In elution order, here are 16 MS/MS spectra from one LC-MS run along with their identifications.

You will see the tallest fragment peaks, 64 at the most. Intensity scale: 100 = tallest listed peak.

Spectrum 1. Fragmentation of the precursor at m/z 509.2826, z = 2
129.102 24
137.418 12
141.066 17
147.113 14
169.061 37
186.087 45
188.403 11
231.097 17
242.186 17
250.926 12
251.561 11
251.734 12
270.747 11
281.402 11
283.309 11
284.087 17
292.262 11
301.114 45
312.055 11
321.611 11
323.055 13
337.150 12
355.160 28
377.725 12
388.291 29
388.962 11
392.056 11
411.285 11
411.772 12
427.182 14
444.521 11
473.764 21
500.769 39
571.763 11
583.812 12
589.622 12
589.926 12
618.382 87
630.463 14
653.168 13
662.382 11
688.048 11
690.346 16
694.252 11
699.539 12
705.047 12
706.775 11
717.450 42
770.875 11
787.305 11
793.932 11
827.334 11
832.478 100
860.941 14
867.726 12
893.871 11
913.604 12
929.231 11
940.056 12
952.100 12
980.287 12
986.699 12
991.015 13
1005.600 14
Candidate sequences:
  ANDVTELKK (high)
Matched intensity: 46% | Order not shown by the fragments: T5-E6, L7-K8
Explained peaks: 832.478 is y7 | 618.382 is y5 | 186.087 is b2 | 301.114 is b3 | 717.450 is y6 | 500.769 is precursor-NH3²⁺ | 169.061 is b2-NH3 | 388.291 is y3 | 129.102 is y1-H2O | 473.764 is y8²⁺ | 242.186 is internal-LK | 231.097 is internal-TE | 284.087 is b3-NH3 | 147.113 is y1

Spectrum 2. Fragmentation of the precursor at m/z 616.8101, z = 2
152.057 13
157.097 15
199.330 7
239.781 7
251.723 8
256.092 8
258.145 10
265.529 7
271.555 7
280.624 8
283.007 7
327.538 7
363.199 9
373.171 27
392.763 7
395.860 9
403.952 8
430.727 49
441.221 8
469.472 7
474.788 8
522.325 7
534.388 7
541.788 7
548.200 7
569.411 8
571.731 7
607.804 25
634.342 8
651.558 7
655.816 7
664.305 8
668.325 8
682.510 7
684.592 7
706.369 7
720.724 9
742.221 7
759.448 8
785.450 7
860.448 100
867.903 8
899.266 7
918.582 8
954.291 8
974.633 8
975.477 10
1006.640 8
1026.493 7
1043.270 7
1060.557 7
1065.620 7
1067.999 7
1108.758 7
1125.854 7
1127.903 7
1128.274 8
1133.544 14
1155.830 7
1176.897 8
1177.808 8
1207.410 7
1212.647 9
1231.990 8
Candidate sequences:
  VGTDPGTELSTR (high)
Matched intensity: 39% | Species: Chlamydomonas reinhardtii | Order not shown by the fragments: P5-G6, T7-L9, S10-R12
Explained peaks: 860.448 is y8 | 430.727 is y8²⁺ | 373.171 is b4 | 607.804 is precursor-H2O²⁺ | 157.097 is b2 | 1133.544 is y11 | 258.145 is b3 | 975.477 is y9 | 363.199 is y3 | 706.369 is y6

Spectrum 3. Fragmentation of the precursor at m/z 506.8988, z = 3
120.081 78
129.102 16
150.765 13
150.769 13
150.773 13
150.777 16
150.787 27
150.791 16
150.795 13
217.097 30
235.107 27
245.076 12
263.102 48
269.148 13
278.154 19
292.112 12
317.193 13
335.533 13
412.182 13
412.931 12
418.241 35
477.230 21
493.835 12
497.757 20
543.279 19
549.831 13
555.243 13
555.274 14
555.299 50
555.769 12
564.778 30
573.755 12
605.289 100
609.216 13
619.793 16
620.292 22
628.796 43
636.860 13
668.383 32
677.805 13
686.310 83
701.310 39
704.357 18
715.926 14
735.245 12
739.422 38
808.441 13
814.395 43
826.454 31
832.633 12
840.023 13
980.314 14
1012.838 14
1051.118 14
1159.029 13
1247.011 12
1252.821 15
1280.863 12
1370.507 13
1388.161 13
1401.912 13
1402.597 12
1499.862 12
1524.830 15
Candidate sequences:
  FDEDGESALHTAAR (high)
Matched intensity: 43% | Species: Chlamydomonas reinhardtii | Order not shown by the fragments: E3-E6, A12-R14
Explained peaks: 686.310 is y13²⁺ | 120.081 is imm(F) | 555.299 is y5 | 263.102 is b2 | 628.796 is y12²⁺ | 739.422 is y7 | 418.241 is y4 | 668.383 is y6 | 826.454 is y8 | 235.107 is a2 | 620.292 is y12-H2O²⁺ iso1 | 497.757 is y10-H2O²⁺ | 278.154 is y5²⁺ | 619.793 is y12-H2O²⁺ | 555.274 is y11-H2O²⁺ | 317.193 is y3 | 808.441 is y8-H2O | 269.148 is y5-H2O²⁺ | 245.076 is internal-DE

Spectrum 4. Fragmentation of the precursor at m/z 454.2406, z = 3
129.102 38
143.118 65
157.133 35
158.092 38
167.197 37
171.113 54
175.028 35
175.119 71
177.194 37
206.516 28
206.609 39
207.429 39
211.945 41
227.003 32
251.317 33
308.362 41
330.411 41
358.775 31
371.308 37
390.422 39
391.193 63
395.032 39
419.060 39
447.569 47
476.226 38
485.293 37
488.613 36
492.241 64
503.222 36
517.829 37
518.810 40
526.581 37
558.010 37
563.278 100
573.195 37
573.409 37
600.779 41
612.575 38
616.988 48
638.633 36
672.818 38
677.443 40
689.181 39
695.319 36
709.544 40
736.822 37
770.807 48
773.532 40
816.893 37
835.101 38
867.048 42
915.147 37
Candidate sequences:
  VAIDQTGIATTDR (fairly high)
Matched intensity: 21% | Species: Chlamydomonas reinhardtii | Order not shown by the fragments: V1-A2, I3-I8, T11-D12
Explained peaks: 563.278 is y5 | 175.119 is y1 | 143.118 is a2 | 492.241 is y4 | 391.193 is y3 | 171.113 is b2 | 158.092 is y1-NH3

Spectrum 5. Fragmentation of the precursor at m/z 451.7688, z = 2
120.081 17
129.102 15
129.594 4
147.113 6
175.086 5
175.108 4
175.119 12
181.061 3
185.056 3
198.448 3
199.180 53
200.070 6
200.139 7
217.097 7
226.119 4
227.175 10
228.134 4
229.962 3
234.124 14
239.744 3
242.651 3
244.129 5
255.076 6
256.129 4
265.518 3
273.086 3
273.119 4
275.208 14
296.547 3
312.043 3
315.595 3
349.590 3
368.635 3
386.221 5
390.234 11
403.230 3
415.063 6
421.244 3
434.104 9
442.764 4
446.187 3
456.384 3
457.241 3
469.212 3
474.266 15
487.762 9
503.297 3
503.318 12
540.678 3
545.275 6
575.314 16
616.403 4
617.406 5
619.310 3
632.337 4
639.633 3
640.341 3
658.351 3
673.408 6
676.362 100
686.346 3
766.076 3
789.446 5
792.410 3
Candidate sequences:
  LITTALDR (high)
Matched intensity: 47% | Species: Chlamydomonas reinhardtii | Order not shown by the fragments: L6-D7
Explained peaks: 676.362 is y6 | 199.180 is a2 | 575.314 is y5 | 474.266 is y4 | 175.119 is y1 | 227.175 is b2 | 789.446 is y7 | 386.221 is y7-H2O²⁺ | 273.119 is y2-NH3 | 442.764 is precursor-H2O²⁺ | 658.351 is y6-H2O | 457.241 is y4-NH3 | 403.230 is y3

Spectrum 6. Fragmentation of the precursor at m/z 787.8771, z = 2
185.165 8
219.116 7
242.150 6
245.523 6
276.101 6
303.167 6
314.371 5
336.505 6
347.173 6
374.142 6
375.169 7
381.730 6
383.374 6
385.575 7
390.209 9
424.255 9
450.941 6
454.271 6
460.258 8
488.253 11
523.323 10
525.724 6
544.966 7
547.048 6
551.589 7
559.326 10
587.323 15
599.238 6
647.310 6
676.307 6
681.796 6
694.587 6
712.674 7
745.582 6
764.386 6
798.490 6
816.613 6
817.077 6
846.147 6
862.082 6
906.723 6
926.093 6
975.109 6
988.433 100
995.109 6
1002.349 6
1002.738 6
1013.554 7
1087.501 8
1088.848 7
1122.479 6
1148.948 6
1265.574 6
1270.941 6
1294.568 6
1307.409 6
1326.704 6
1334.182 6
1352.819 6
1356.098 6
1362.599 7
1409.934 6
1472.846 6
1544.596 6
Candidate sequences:
  VLGAM(+15.99)VPEDAADSAGR (fairly high)
Matched intensity: 44% | Species: Chlamydomonas reinhardtii | Order not shown by the fragments: V1-L2, G3-M5, P7-D9, A10-D12, S13-R16
Explained peaks: 988.433 is y10 | 587.323 is b6 | 488.253 is b5 | 559.326 is a6 | 523.323 is b6-CH4SO | 390.209 is y4 | 424.255 is b5-CH4SO | 185.165 is a2 | 1087.501 is y11 | 460.258 is a5 | 375.169 is internal-GAM(+15.99)V | 1362.599 is y14 | 647.310 is y7 | 242.150 is internal-LGA | 276.101 is internal-GAM(+15.99) | 681.796 is y14²⁺

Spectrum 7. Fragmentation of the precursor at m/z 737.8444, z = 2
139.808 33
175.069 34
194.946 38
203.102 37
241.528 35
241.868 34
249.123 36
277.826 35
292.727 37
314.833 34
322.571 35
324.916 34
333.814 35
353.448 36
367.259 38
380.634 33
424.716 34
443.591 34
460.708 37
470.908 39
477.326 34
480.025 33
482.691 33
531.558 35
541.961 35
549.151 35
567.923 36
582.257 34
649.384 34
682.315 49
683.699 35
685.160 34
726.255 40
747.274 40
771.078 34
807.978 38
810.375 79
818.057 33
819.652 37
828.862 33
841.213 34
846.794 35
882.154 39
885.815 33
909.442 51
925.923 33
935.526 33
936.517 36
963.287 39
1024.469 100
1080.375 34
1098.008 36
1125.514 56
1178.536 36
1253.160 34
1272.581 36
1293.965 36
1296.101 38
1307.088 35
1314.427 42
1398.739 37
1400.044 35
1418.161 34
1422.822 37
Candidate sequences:
  TTFTDVQETYNR (high)
Matched intensity: 17% | Species: Chlamydomonas reinhardtii | Order not shown by the fragments: E8-R12
Explained peaks: 1024.469 is y8 | 810.375 is y6 | 1125.514 is y9 | 909.442 is y7 | 682.315 is y5 | 203.102 is b2 | 1272.581 is y10

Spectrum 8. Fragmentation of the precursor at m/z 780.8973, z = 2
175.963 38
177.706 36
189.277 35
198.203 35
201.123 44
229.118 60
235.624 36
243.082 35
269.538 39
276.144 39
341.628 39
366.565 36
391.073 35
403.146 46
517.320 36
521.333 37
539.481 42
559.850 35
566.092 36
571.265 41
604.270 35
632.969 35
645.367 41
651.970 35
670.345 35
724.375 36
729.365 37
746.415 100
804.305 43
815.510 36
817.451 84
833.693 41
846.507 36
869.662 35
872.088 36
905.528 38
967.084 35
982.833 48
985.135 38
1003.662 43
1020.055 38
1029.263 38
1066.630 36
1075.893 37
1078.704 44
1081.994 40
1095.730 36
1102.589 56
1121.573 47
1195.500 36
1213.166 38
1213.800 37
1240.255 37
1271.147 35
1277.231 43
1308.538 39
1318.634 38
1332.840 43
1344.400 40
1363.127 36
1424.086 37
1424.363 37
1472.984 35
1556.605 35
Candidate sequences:
  VETEGDIATANTLAR (fairly high)
Matched intensity: 15% | Species: Chlamydomonas reinhardtii | Order not shown by the fragments: V1-E2, T3-E4, G5-I7, A10-R15
Explained peaks: 746.415 is y7 | 817.451 is y8 | 229.118 is b2 | 1102.589 is y11 | 201.123 is a2 | 645.367 is y6

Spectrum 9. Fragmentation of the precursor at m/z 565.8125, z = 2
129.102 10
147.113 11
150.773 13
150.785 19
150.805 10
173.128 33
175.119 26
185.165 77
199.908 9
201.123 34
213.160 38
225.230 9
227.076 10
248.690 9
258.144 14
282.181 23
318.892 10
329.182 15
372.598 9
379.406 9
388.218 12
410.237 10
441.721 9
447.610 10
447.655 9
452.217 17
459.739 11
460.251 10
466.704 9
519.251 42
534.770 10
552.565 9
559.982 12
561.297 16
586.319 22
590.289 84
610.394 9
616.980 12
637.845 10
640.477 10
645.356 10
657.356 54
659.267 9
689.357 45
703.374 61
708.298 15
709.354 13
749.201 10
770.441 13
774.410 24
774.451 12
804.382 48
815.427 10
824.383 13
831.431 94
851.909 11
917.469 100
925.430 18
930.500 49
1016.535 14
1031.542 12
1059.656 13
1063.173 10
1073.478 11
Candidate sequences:
  VTVGAIASAADR (high)
Matched intensity: 38% | Species: Chlamydomonas reinhardtii | Order not shown by the fragments: S8-A9, A10-D11
Explained peaks: 831.431 is y9 | 590.289 is y6 | 703.374 is y7 | 930.500 is y10 | 519.251 is y5 | 201.123 is b2 | 173.128 is a2 | 175.119 is y1 | 774.410 is y8 | 282.181 is b3-H2O | 329.182 is internal-TVGA | 258.144 is internal-TVG | 770.441 is b9 | 1031.542 is y11 | 410.237 is b5-H2O

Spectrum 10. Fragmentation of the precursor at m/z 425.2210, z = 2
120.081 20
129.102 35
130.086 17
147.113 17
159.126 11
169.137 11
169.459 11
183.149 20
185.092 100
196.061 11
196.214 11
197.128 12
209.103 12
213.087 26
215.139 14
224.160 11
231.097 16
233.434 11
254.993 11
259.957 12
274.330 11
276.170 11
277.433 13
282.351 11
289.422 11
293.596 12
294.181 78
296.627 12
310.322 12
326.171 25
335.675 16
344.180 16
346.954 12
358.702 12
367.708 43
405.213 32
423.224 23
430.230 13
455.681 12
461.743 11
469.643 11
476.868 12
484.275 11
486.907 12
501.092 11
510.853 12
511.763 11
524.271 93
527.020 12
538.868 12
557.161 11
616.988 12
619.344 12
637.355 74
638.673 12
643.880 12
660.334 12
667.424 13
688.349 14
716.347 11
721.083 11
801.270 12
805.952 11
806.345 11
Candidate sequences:
  DPLTEFK (high)
Matched intensity: 56% | Species: Chlamydomonas reinhardtii | Order not shown by the fragments: none
Explained peaks: 185.092 is a2 | 524.271 is y4 | 294.181 is y2 | 637.355 is y5 | 367.708 is y6²⁺ | 129.102 is y1-H2O | 405.213 is y3-H2O | 213.087 is b2 | 326.171 is b3 | 423.224 is y3 | 120.081 is imm(F) | 147.113 is y1 | 130.086 is y1-NH3 | 231.097 is internal-TE | 344.180 is internal-LTE | 215.139 is internal-LT | 619.344 is y5-H2O | 197.128 is internal-LT-H2O | 358.702 is y6-H2O²⁺ | 276.170 is y2-H2O

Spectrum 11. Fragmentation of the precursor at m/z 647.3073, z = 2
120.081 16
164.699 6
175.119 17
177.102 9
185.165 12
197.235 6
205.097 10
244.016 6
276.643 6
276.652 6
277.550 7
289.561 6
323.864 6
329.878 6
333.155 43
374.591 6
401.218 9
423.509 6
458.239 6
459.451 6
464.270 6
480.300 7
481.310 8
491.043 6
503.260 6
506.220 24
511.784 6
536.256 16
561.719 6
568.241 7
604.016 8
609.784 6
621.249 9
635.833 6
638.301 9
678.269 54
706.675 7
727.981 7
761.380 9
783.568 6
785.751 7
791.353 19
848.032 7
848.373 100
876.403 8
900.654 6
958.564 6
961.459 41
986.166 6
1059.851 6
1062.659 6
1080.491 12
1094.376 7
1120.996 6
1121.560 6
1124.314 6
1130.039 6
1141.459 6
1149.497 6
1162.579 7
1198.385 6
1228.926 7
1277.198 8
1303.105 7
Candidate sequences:
  FGQLGLGDSEDR (high)
Matched intensity: 53% | Species: Chlamydomonas reinhardtii | Order not shown by the fragments: F1-G2, S9-D11
Explained peaks: 848.373 is y8 | 678.269 is y6 | 333.155 is b3 | 961.459 is y9 | 506.220 is y4 | 791.353 is y7 | 175.119 is y1 | 536.256 is y10-H2O²⁺ | 120.081 is imm(F) | 205.097 is b2 | 621.249 is y5 | 638.301 is precursor-H2O²⁺ | 177.102 is a2 | 503.260 is b5

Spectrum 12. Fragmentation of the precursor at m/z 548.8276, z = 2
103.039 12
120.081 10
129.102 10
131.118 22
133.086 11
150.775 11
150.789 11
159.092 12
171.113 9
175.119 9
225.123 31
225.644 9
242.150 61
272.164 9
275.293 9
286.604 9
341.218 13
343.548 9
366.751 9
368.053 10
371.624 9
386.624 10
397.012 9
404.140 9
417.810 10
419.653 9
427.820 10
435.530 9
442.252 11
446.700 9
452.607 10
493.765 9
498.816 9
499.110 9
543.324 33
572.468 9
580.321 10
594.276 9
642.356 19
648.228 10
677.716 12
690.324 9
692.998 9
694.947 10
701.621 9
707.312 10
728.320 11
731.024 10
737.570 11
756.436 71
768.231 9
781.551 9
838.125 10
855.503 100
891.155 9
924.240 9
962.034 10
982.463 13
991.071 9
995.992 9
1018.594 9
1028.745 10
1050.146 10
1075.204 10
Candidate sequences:
  LQVGGVPLGTR (fairly high)
Matched intensity: 36% | Species: Chlamydomonas reinhardtii | Order not shown by the fragments: L1-Q2, G4-V6, P7-T10
Explained peaks: 855.503 is y9 | 756.436 is y8 | 242.150 is b2 | 543.324 is y5 | 225.123 is b2-NH3 | 341.218 is b3 | 272.164 is y5²⁺ | 175.119 is y1

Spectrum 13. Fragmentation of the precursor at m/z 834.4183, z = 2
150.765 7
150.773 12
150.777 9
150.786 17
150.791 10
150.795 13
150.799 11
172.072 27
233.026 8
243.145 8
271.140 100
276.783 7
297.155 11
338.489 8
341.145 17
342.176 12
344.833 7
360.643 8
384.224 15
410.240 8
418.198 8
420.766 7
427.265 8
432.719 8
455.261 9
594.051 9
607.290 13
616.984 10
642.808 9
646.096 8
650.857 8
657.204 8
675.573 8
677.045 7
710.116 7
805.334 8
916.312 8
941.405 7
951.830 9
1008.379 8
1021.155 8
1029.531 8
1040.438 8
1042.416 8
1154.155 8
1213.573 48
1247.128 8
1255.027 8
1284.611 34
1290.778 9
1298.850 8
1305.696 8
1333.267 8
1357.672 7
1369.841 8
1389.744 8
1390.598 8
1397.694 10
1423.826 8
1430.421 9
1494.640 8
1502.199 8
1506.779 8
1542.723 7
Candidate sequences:
  NGVIAPDQTTFDYVK (fairly high)
Matched intensity: 40% | Species: Chlamydomonas reinhardtii | Order not shown by the fragments: N1-G2, P6-K15
Explained peaks: 271.140 is b3 | 1213.573 is y10 | 1284.611 is y11 | 172.072 is b2 | 341.145 is internal-PDQ | 384.224 is b4 | 607.290 is y10²⁺ | 1397.694 is y12 | 642.808 is y11²⁺ | 455.261 is b5 | 243.145 is a3 | 427.265 is a5

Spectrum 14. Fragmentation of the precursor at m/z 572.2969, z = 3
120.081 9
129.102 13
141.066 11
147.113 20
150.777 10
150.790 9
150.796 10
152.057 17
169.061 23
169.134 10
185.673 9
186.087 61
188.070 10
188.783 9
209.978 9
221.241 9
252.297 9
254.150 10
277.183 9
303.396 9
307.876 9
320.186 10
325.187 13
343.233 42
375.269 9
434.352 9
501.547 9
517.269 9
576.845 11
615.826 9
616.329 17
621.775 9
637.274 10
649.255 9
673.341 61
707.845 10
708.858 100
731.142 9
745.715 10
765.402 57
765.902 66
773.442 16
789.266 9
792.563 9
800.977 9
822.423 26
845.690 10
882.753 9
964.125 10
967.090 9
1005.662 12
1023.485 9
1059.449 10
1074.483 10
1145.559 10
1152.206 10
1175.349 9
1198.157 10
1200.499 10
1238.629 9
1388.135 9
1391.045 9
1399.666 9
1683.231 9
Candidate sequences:
  ANLADRWDSLTEPVK (high)
Matched intensity: 49% | Species: Chlamydomonas reinhardtii | Order not shown by the fragments: R6-D8, S9-E12, P13-V14
Explained peaks: 708.858 is y12²⁺ | 765.902 is y13²⁺ iso1 | 673.341 is y11²⁺ | 186.087 is b2 | 765.402 is y13²⁺ | 343.233 is y3 | 822.423 is y14²⁺ | 169.061 is b2-NH3 | 147.113 is y1 | 773.442 is y7 | 129.102 is y1-H2O | 615.826 is y10²⁺

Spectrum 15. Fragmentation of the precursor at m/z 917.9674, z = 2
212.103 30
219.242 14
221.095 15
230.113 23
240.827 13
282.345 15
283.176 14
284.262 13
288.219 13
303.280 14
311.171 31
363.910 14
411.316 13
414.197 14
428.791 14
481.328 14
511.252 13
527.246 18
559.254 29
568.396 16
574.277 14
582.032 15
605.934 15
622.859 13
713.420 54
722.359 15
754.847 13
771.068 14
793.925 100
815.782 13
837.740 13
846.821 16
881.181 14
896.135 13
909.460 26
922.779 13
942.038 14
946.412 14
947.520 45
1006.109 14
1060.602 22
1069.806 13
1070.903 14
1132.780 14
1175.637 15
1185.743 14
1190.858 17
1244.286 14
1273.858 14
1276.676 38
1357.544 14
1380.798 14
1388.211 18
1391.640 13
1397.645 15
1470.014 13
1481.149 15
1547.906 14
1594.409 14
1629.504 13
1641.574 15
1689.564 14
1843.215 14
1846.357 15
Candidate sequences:
  M(+15.99)TPNVTDISFPADVALK (fairly high)
Matched intensity: 34% | Species: Chlamydomonas reinhardtii | Order not shown by the fragments: M1-T2, P3-V5, S9-F10, P11-K17
Explained peaks: 793.925 is y15²⁺ | 713.420 is y7 | 947.520 is y9 | 1276.676 is y12 | 311.171 is internal-PNV | 559.254 is b5 | 909.460 is precursor-NH3²⁺ | 1060.602 is y10 | 527.246 is internal-PNVTD | 221.095 is a2 | 1175.637 is y11

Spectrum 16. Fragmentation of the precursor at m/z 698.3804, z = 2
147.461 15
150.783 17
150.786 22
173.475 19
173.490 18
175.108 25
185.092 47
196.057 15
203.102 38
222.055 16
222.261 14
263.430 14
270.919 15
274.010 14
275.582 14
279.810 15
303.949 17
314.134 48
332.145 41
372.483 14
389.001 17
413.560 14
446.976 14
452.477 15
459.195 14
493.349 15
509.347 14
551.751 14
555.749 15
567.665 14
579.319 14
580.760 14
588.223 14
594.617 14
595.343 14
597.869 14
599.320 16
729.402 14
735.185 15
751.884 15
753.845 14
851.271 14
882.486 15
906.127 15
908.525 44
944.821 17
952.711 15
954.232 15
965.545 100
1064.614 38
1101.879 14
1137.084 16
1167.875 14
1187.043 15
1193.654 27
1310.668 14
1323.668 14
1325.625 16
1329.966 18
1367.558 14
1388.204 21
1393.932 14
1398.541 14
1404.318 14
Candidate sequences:
  TTEVGPLVTGFFK (fairly high)
Matched intensity: 34% | Species: Chlamydomonas reinhardtii | Order not shown by the fragments: P6-V8, T9-K13
Explained peaks: 965.545 is y9 | 314.134 is b3-H2O | 185.092 is b2-H2O | 908.525 is y8 | 332.145 is b3 | 203.102 is b2 | 1064.614 is y10 | 1193.654 is y11 | 175.108 is a2 | 599.320 is y5

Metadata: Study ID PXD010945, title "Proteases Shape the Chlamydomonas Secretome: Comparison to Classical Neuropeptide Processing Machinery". Source organism: Chlamydomonas reinhardtii. Soluble secretome of mating Chlamydomonas reinhardtii gametes (plus and minus mixed) was analysed to find proteases and cleaved extracellular matrix proteins such as pherophorins. Proteins were fractionated by SDS-PAGE gel slices and identified by LC-MS/MS. Runs are replicate secretome preparations without a comparison between conditions. For digestion, trypsin was used. Data acquired on Orbitrap Fusion.